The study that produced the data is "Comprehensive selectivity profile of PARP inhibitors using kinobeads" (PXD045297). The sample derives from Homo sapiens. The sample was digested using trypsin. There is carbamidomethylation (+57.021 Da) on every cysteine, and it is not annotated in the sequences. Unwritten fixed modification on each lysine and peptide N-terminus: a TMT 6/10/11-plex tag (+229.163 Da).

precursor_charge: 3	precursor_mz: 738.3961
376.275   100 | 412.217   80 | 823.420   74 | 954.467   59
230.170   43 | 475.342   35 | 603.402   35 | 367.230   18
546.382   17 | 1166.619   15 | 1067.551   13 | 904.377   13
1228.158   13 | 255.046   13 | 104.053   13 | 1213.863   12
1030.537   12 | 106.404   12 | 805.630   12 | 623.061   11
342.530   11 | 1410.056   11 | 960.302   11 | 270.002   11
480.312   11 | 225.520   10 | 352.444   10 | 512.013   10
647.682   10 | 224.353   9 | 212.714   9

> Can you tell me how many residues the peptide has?
A total of 16 residues.

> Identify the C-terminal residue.
Lysine (K).

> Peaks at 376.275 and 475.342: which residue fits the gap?
Delta = 99.067; match: valine (V) (residue mass 99.068).

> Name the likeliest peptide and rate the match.
HINNDMIVTDNNGAVK (0.99)

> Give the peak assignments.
{"M immonium": 104.053, "cleaved tag": 230.170, "b1": 367.230, "y1": 376.275, "b5²⁺": 412.217, "y2": 475.342, "b2": 480.312, "y3": 546.382, "y4": 603.402, "b5": 823.420, "b6": 954.467, "y8-NH3": 1030.537, "b7": 1067.551, "b8": 1166.619}